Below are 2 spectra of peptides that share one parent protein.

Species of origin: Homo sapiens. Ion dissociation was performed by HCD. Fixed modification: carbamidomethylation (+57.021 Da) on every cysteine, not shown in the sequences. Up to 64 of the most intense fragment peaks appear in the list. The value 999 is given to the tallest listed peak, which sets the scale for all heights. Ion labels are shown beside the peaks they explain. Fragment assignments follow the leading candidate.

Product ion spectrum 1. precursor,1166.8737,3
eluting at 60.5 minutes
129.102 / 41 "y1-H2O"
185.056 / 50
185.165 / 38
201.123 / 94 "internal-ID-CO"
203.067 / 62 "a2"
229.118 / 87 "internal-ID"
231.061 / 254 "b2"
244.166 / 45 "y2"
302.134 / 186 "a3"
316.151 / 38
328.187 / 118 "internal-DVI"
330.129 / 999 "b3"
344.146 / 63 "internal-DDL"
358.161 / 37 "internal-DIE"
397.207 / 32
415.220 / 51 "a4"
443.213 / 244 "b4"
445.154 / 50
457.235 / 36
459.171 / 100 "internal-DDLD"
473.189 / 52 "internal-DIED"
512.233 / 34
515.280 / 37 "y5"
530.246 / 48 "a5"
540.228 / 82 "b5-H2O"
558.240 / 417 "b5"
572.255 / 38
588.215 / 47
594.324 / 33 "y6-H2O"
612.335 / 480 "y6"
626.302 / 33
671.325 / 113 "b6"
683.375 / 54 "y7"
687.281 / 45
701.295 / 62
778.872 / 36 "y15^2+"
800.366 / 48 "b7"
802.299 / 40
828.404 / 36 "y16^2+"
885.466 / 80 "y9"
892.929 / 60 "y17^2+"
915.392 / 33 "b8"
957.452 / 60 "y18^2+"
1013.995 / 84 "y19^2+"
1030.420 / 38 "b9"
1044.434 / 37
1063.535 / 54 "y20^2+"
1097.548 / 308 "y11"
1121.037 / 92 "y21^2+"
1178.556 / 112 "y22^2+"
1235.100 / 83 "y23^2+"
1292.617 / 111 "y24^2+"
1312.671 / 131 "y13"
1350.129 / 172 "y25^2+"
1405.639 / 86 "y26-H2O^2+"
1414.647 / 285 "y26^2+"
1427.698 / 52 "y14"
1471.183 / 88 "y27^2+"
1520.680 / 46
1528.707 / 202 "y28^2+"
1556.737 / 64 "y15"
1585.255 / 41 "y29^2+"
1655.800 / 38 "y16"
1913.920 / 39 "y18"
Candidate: DDVIDIEDDLDDVIEEVEDSKPDTTAPPSSPK
Confidence in the match: confident
Next best: none in contention

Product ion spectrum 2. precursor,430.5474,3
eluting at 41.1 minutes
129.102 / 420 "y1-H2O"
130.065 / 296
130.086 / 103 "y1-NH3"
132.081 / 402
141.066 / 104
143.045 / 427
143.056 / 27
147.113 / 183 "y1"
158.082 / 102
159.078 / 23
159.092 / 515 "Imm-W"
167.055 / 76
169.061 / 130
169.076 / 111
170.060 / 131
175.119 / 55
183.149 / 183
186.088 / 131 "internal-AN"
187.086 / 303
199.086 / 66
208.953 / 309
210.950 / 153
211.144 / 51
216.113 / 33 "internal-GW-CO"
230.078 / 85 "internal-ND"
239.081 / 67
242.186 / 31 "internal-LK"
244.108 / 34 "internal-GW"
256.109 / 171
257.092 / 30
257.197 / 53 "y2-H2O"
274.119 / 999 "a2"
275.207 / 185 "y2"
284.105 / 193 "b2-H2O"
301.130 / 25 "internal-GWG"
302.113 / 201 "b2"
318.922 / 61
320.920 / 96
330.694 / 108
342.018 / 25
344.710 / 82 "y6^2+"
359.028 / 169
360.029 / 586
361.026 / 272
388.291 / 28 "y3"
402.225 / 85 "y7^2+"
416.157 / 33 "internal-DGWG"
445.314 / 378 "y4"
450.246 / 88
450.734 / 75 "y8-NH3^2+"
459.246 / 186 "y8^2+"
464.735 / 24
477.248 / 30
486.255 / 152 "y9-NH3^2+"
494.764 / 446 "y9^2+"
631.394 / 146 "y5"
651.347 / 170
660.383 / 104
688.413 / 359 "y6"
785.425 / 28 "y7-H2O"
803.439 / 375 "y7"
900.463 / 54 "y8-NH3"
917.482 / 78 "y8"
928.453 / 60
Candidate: DWANDGWGLKK
Confidence in the match: confident
Next best: none in contention

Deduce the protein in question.
Calnexin (CANX, P27824).

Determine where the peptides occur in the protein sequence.
DDVIDIEDDLDDVIEEVEDSKPDTTAPPSSPK (26-57), DWANDGWGLKK (449-459).

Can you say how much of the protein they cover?
Coverage = 43/592 residues = 7%.